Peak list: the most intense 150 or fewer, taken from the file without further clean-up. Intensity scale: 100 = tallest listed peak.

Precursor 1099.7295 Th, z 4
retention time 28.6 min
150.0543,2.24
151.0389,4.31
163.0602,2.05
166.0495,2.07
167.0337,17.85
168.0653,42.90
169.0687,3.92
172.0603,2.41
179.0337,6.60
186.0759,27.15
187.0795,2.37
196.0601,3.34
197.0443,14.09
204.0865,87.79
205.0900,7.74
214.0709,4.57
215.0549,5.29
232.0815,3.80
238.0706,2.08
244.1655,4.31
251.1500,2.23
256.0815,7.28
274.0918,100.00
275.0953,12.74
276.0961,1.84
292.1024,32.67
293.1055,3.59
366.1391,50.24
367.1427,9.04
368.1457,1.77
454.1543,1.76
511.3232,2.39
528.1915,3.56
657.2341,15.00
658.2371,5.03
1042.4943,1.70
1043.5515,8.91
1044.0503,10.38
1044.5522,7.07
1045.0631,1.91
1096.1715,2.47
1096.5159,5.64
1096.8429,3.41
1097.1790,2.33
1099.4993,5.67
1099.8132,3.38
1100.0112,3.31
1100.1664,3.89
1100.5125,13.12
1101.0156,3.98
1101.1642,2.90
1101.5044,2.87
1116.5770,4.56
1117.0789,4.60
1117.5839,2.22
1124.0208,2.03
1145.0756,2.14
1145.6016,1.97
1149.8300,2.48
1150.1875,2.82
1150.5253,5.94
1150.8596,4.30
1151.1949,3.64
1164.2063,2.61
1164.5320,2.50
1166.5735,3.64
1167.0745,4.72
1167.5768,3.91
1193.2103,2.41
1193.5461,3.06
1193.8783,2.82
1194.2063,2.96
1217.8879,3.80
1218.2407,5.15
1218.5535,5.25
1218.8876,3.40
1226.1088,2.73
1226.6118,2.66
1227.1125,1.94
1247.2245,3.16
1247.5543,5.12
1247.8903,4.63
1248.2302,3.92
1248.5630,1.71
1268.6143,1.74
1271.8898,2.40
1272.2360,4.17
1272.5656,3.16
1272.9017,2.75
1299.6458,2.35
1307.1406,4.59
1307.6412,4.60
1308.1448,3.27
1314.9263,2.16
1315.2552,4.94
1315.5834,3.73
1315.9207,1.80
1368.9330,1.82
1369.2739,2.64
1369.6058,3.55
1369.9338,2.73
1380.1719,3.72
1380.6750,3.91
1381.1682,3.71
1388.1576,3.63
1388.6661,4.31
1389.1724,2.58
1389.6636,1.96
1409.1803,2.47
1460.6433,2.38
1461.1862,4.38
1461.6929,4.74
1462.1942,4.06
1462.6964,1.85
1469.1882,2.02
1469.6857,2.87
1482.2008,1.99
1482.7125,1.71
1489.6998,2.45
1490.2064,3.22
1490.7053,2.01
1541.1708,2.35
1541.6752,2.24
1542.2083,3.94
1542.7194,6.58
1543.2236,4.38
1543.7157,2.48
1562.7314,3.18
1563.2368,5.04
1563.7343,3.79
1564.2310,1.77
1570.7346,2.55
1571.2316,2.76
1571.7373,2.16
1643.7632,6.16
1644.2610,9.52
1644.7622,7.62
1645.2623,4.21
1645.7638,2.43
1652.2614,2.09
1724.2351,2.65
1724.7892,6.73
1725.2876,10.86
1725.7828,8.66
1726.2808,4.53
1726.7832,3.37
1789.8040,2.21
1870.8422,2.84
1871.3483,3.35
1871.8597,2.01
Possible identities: unassigned

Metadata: Protease used: trypsin. Dissociation method: HCD.